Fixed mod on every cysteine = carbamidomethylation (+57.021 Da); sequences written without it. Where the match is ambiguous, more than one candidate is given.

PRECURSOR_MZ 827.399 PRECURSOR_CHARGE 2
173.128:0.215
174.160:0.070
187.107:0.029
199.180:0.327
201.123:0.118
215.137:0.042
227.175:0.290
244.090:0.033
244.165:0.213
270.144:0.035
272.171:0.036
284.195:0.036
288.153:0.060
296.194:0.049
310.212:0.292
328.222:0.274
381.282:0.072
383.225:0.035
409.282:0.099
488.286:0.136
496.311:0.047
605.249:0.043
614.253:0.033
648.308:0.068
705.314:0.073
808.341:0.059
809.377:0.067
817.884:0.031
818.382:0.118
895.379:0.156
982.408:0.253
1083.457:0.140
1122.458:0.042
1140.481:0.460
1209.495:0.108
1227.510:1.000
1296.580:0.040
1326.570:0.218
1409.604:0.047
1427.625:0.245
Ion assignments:
| m/z | ion |
|---|---|
| 1227.510 | y11 |
| 1140.481 | y10 |
| 199.180 | a2 |
| 310.212 | b3-H2O |
| 227.175 | b2 |
| 328.222 | b3 |
| 982.408 | y8 |
| 1427.625 | y13 |
| 1326.570 | y12 |
| 173.128 | TV-CO internal |
| 244.165 | y2 |
| 895.379 | y7 |
| 1083.457 | y9 |
| 488.286 | y4 |
| 201.123 | TV internal |
| 1209.495 | y11-H2O |
| 409.282 | b4-H2O |
| 705.314 | y13-H2O²⁺ |
| 648.308 | y5 |
| 288.153 | TVS internal |
| 808.341 | y6 |
| 1409.604 | y13-H2O |
| 496.311 | b5-H2O |
| 605.249 | y11-H2O²⁺ |
| 1122.458 | y10-H2O |
| 215.137 | LT internal |
| 270.144 | TVS-H2O internal |
| 614.253 | y11²⁺ |
| 187.107 | VS internal |
Ranking:
#1 LLTVSGTSSCCPFPK (confidence 99%)
Intensity explained: 90%; Backbone bonds with an ion: 11 of 14; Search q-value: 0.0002; Protein: Progranulin (Grn, A0A8C2QF35); Position in protein: 87-101; Species: Cricetulus griseus; Termini: one end was not made by the enzyme; Order taken from the database: P12-F13, P14-K15

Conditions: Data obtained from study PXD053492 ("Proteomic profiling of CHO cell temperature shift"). The sample was obtained from Cricetulus griseus. Conditions of this sample: strain: CHO-K1 (monoclonal antibody producing); material: cells; medium: SFM-II; treatment: 37 °C (no shift). Proteolysis was carried out with trypsin. The instrument in this experiment was Orbitrap Eclipse; ions were fragmented by HCD.